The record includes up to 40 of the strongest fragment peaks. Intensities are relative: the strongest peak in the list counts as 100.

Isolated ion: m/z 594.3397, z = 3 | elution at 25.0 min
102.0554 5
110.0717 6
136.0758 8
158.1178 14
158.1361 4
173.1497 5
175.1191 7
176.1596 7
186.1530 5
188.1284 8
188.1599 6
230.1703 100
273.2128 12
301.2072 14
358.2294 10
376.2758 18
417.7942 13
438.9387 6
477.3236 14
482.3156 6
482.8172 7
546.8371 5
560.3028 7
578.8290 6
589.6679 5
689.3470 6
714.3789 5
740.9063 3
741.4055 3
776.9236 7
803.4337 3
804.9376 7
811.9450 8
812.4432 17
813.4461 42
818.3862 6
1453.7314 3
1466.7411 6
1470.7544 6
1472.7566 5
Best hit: (tmt)-AGW(ox)EEEK(tmt)TK(tmt) (strong)
Modifications: a TMT 6/10/11-plex tag on the N-terminus, oxidation on W3, a TMT 6/10/11-plex tag on K7 and a TMT 6/10/11-plex tag on K9
Formula: C71[13C]12H132N15[15N]3O24
Theoretical neutral mass: 1779.9975 Da
Precursor error: -0.2 ppm
Cleavages seen: 8 of 8
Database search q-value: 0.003
From protein: Nebulin (Neb, A0A571BF58)
Position in protein: 1781-1789
Organism: Mus musculus
Order taken from the database: none
Assigned peaks:
102.0554 5 (imm. E)
110.0717 6 (?)
136.0758 8 (?)
158.1178 14 (?)
158.1361 4 (?)
173.1497 5 (?)
175.1191 7 (?)
176.1596 7 (?)
186.1530 5 (?)
188.1284 8 (?)
188.1599 6 (?)
230.1703 100 (cleaved tag)
273.2128 12 (a1)
301.2072 14 (b1)
358.2294 10 (b2)
376.2758 18 (y1)
417.7942 13 (y3^2+)
438.9387 6 (?)
477.3236 14 (y2)
482.3156 6 (y4^2+)
482.8172 7 (y4^2+ isotope)
546.8371 5 (y5^2+)
560.3028 7 (b3)
578.8290 6 (?)
589.6679 5 (?)
689.3470 6 (b4)
714.3789 5 (?)
740.9063 3 (y8^2+)
741.4055 3 (y8^2+ isotope)
776.9236 7 (?)
803.4337 3 (?)
804.9376 7 (?)
811.9450 8 (?)
812.4432 17 (?)
813.4461 42 (?)
818.3862 6 (b5)
1453.7314 3 (?)
1466.7411 6 (?)
1470.7544 6 (?)
1472.7566 5 (?)

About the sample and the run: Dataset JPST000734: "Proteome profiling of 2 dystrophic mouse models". Sample species: Mus musculus. The peptides result from digestion with trypsin. The mass spectrometer used was Q Exactive, with HCD as the fragmentation method.